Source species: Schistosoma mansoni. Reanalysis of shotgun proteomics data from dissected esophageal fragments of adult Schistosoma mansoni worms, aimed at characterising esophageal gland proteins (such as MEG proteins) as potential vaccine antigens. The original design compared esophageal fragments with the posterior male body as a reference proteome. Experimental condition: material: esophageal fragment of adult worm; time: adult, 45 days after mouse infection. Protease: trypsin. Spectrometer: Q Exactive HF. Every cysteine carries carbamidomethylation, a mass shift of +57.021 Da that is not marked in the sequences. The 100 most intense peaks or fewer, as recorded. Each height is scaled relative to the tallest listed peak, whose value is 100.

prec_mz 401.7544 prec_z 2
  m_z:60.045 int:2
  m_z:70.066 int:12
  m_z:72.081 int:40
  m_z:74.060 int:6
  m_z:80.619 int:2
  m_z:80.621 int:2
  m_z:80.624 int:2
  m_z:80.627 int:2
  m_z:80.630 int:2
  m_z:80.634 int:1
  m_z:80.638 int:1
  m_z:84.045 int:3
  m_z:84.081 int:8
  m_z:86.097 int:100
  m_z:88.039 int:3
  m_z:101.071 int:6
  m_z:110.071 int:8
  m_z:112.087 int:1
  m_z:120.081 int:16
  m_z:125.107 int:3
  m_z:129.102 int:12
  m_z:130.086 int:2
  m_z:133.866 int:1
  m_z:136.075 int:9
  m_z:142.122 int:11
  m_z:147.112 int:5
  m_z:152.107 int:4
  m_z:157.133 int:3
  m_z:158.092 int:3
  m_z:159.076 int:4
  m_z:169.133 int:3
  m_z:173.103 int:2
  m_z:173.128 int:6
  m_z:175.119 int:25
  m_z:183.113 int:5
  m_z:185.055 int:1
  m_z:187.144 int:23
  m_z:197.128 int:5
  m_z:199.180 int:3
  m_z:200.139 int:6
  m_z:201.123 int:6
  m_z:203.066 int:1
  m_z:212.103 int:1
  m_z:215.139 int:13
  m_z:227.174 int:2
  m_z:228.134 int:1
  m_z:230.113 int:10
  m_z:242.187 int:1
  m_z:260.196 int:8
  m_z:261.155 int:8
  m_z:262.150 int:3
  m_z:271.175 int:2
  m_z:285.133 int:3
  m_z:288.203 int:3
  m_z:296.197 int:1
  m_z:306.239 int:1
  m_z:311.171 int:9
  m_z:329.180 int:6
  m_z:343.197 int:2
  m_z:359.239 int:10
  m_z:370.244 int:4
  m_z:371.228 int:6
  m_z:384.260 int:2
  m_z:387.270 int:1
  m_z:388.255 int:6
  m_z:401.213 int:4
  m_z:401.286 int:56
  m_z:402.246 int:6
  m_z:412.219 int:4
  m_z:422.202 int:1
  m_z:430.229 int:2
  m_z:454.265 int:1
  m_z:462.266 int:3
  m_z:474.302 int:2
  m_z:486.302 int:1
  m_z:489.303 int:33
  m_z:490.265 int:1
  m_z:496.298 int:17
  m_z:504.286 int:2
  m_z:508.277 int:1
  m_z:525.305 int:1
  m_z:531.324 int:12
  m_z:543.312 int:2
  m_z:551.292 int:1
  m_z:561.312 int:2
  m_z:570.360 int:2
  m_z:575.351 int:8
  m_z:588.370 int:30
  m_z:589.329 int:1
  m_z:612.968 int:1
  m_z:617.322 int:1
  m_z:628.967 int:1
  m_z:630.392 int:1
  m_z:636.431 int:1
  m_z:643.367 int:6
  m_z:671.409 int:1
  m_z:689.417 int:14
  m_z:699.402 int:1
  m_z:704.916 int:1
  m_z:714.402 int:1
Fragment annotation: 147.112 [y1], 260.196 [y2], 388.255 [y3], 489.303 [y4], 588.370 [y5], 689.417 [y6], 215.139 [b2], 543.312 [b5], 129.102 [y1-18], 130.086 [y1-17], 242.187 [y2-18], 370.244 [y3-18], 371.228 [y3-17], 570.360 [y5-18], 671.409 [y6-18], 197.128 [b2-18], 296.197 [b3-18], 525.305 [b5-18], 187.144 [a2], 173.128 [internal-TV-28], 183.113 [internal-TV-18], 201.123 [internal-TV], 212.103 [internal-TQ-18], 230.113 [internal-TQ], 311.171 [internal-VTQ-18], 329.180 [internal-VTQ], 343.197 [internal-TQI], 430.229 [internal-TVTQ], 72.081 [imm. V], 74.060 [imm. T], 84.045 [imm. Q-17], 84.081 [imm. K-17], 86.097 [imm. L/I], 101.071 [imm. Q]
Peptide matches:
- LTVTQIK (0.99)
Mods: none; Chemical formula: C36H67N9O11; Monoisotopic mass: 801.4960 Da; Precursor error: -2.2 ppm; Intensity explained: 55%; Backbone bonds with an ion: 6 of 6; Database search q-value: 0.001; Measured neutral mass: 801.494 Da; Stretches of unproven order: none